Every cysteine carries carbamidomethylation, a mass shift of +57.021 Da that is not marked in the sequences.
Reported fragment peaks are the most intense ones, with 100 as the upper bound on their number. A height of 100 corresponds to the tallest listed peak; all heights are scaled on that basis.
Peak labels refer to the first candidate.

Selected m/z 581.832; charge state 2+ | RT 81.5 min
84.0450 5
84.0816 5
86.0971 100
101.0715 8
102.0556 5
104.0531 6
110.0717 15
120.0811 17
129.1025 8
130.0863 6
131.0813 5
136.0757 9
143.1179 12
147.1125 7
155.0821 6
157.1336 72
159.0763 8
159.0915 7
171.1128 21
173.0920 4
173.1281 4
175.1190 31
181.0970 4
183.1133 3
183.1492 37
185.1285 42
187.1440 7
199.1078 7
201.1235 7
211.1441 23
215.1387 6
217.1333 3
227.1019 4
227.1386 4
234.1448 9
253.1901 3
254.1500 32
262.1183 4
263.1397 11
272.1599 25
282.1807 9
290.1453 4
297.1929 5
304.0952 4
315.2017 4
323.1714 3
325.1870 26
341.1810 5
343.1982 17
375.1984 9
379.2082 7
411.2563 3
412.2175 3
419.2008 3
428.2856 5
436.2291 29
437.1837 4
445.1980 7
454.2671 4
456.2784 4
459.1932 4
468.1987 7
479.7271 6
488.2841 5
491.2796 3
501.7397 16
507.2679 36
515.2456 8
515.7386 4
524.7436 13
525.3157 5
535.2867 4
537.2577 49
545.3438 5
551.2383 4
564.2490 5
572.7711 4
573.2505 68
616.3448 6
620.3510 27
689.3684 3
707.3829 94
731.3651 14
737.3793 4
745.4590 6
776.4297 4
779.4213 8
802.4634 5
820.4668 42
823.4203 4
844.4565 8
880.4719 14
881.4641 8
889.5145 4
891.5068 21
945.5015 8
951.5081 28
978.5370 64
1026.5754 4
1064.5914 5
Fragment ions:
175.1190,y1 +R
379.2082,y3 +GF
436.2291,y4 +G
507.2679,y5 +A
620.3510,y6 +L
707.3829,y7 +S
820.4668,y8 +L
891.5068,y9 +A
978.5370,y10 +S
185.1285,b2 +AL
272.1599,b3 +S
343.1982,b4 +A
456.2784,b5 +L
419.2008,y4-NH3
689.3684,y7-H2O
802.4634,y8-H2O
254.1500,b3-H2O
325.1870,b4-H2O
157.1336,a2
315.2017,a4
428.2856,a5
131.0813,SA-CO internal
159.0763,SA internal
173.1281,LS-CO internal
183.1133,LS-H2O internal
201.1235,LS internal
262.1183,GGF internal
86.0971,imm L/I
120.0811,imm F
Putative peptide: ALSALSLAGGFR
Reliability: 0.99
Monoisotopic mass: 1161.6506 Da; Protein match: ChbG/HpnK family deacetylase (EHO51_06200, A0A3G8M356); Protein positions: 178-189; Observed mass: 1161.649 Da; Stretches of unproven order: A1-L2, G10-F11

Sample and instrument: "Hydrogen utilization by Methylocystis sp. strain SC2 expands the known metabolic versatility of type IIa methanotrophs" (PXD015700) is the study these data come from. The sample under study is from Methylocystis hydrogenophila. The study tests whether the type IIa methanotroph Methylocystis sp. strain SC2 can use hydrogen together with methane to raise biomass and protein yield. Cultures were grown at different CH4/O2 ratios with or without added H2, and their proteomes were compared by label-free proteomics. Sample details: strain: SC2; material: cells. Protein digestion was performed with trypsin. The peptides were measured on Q Exactive.